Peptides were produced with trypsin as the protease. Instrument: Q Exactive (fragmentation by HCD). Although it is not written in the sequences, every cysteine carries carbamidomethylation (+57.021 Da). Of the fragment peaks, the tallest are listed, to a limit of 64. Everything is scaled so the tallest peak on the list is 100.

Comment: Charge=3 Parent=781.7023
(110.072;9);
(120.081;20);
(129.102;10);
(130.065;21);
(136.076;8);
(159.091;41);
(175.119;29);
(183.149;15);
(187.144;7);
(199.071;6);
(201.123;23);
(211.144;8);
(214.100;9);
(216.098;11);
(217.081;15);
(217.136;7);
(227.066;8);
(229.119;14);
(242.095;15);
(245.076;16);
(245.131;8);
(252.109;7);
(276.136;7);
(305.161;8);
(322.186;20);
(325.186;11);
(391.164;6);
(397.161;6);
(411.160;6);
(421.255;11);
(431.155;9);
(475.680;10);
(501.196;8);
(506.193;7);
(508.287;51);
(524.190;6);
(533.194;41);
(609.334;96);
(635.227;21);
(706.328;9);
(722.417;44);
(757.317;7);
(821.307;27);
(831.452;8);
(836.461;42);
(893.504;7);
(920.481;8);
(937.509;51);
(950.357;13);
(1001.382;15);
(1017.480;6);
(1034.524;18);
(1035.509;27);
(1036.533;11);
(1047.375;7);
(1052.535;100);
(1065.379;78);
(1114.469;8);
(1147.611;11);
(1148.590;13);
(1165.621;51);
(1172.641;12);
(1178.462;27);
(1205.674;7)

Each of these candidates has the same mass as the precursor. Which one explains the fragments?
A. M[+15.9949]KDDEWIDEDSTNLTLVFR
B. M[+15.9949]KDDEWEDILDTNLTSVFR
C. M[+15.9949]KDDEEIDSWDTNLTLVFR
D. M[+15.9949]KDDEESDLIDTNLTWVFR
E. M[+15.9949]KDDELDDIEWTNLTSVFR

M[+15.9949]KDDEWEDILDTNLTSVFR, labeled B. Ion types: b and y; matched: 11 for A, 21 for B, 7 for C, 7 for D and 12 for E.

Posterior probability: 0.99
Ion assignments: 120.081 is imm. F | 159.091 is imm. W | 175.119 is y1 | 199.071 is int DT-H2O | 201.123 is int DI-CO | 216.098 is int TN | 217.081 is int DT | 227.066 is int DE-H2O | 229.119 is int DI | 245.076 is int DE | 276.136 is b2 | 305.161 is y2-NH3 | 322.186 is y2 | 391.164 is b3 | 411.160 is b6++ | 421.255 is y3 | 431.155 is int DEW | 475.680 is b7++ | 506.193 is b4 | 508.287 is y4 | 524.190 is b8-H2O++ | 533.194 is b8++ | 609.334 is y5 | 635.227 is b5 | 722.417 is y6 | 757.317 is b6-CH4SO | 821.307 is b6 | 836.461 is y7 | 920.481 is y8-NH3 | 937.509 is y8 | 950.357 is b7 | 1001.382 is b8-CH4SO | 1034.524 is y9-H2O | 1035.509 is y9-NH3 | 1047.375 is b8-H2O | 1052.535 is y9 | 1065.379 is b8 | 1114.469 is b9-CH4SO | 1147.611 is y10-H2O | 1148.590 is y10-NH3 | 1165.621 is y10 | 1178.462 is b9